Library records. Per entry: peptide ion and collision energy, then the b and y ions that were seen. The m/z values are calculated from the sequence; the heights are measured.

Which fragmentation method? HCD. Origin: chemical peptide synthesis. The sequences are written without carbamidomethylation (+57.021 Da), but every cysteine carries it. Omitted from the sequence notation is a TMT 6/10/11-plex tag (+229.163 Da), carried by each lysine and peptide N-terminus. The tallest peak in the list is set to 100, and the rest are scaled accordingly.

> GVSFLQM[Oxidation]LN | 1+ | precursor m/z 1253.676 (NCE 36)
287.19   28 b1+ / 386.26   36 b2+ / 473.29   66 b3+ / 620.36   100 b4+ / 733.44   85 b5+ / 861.50   99 b6+ / 1008.54   8 b7+

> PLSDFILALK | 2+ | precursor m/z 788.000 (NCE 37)
376.28   98 y1+ / 440.31   40 b2+ / 489.36   39 y2+ / 527.34   21 b3+ / 560.40   57 y3+ / 642.37   100 b4+ / 673.48   51 y4+ / 786.57   15 y5+
789.43   53 b5+ / 902.52   72 b6+ / 933.63   43 y6+ / 1015.60   52 b7+ / 1048.66   13 y7+ / 1086.64   59 b8+ / 1135.69   21 y8+ / 1199.72   21 b9+
1248.78   12 y9+

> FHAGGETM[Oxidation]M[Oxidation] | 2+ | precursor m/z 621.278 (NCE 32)
166.05   50 y1+ / 313.09   44 y2+ / 321.68   5 b4++ / 350.19   12 b5++ / 377.24   17 b1+ / 414.14   20 y3+ / 414.71   49 b6++ / 465.24   64 b7++
514.30   48 b2+ / 538.76   38 b8++ / 585.33   40 b3+ / 642.36   22 b4+ / 657.22   3 y6+ / 699.38   27 b5+ / 728.26   2 y7+ / 828.42   100 b6+
929.47   41 b7+ / 1076.50   14 b8+

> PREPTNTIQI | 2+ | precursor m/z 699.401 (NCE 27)
260.16   17 y2+ / 373.24   2 y3+ / 462.76   2 b6++ / 513.28   18 b7++ / 569.82   38 b8++ / 612.37   4 b3+ / 633.85   100 b9++ / 786.44   1 y7+
924.51   2 b6+ / 1025.56   5 b7+ / 1138.64   19 b8+ / 1266.70   1 b9+

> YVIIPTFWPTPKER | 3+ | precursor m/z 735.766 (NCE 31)
175.12   19 y1+ / 379.74   7 y4++ / 393.23   22 b1+ / 478.79   51 y6++ / 492.30   27 b2+ / 571.83   26 y7++ / 605.39   51 b3+ / 645.36   9 y8++
695.89   3 y9++ / 718.47   100 b4+ / 744.41   55 y10++ / 758.47   16 y4+ / 800.96   20 y11++ / 857.50   19 y12++ / 859.52   9 y5+ / 907.03   18 y13++
916.57   23 b6+ / 951.57   8 b12++ / 956.57   100 y6+ / 1016.09   18 b13++ / 1063.64   37 b7+ / 1142.65   22 y7+ / 1249.72   8 b8+ / 1289.72   5 y8+
1487.82   25 y10+